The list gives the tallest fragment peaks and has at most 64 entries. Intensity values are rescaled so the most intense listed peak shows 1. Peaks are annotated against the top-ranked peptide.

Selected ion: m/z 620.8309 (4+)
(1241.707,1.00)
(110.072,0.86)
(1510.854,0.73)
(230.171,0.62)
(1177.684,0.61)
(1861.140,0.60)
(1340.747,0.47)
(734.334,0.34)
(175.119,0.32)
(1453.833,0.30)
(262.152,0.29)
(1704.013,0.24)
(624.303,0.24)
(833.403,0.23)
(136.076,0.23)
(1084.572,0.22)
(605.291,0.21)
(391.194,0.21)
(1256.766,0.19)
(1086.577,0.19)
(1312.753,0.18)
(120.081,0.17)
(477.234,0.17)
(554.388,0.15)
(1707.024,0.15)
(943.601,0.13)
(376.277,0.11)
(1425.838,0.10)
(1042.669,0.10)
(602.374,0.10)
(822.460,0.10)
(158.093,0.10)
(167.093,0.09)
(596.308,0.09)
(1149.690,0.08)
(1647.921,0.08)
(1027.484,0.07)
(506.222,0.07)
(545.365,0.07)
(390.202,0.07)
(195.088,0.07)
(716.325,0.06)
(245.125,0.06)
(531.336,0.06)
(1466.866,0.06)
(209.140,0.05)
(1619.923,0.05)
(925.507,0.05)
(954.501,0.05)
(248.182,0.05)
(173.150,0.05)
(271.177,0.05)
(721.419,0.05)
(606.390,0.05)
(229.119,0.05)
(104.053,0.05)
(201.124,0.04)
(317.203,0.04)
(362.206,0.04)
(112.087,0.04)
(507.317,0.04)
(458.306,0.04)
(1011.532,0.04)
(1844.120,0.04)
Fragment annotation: 175.119 y1 +R, 262.152 y2 +S, 391.194 y3 +E, 506.222 y4 +D, 605.291 y5 +V, 734.334 y6 +E, 833.403 y7 +V, 1027.484 y9 +GH, 390.202 b1 +(+229.16)-C(+57.02), 477.234 b2 +S, 624.303 b3 +F, 1177.684 b6 +PVK(+229.16), 1340.747 b7 +Y, 1453.833 b8 +L, 1510.854 b9 +G, 1647.921 b10 +H, 158.093 y1-17, 245.125 y2-17, 716.325 y6-18, 362.206 a1, 596.308 a3, 1149.690 a6, 1312.753 a7, 1425.838 a8, 1619.923 a10, 167.093 GH-28 internal, 195.088 GH internal, 201.124 VE-28 internal, 229.119 VE internal, 554.388 PVK(+229.16) internal, 110.072 imm(H), 112.087 imm(R-17), 120.081 imm(F), 136.076 imm(Y), 230.171 whole tag
Proposed sequence: (+229.16)-C(+57.02)SFPVK(+229.16)YLGHVEVDESR
Reliability: 99%
Could also be: none in contention
Modifications: a TMT 6/10/11-plex tag on the N-terminus, carbamidomethylation on C1 and a TMT 6/10/11-plex tag on K6 | Matched intensity: 65% | Protein: Protein numb homolog (NUMB, P49757) | Residues: 37-53 | Organism: Homo sapiens | Neutral mass: 2479.294 Da | Stretches of unproven order: P4-K6

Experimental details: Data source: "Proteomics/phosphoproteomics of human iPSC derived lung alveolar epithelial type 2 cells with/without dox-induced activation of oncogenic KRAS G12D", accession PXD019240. Origin (species): Homo sapiens. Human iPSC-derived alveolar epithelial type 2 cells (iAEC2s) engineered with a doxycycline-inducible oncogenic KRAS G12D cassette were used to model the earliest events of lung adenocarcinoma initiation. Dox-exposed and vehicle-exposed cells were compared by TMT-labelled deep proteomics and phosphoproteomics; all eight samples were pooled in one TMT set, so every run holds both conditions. Recorded for this sample: strain: iPSC line with NKX2-1 GFP and SFTPC tdTomato reporters; material: iPSC-derived alveolar epithelial type 2 cells; genotype: doxycycline-inducible KRAS G12D in AAVS1; extract: whole proteome; tmt mix: doxycycline vs vehicle. The proteins had been digested by trypsin. Analysis was carried out on Q Exactive HF-X. Peaks come from MaxQuant's processed lists, in which most multiply charged fragments are given as 1+.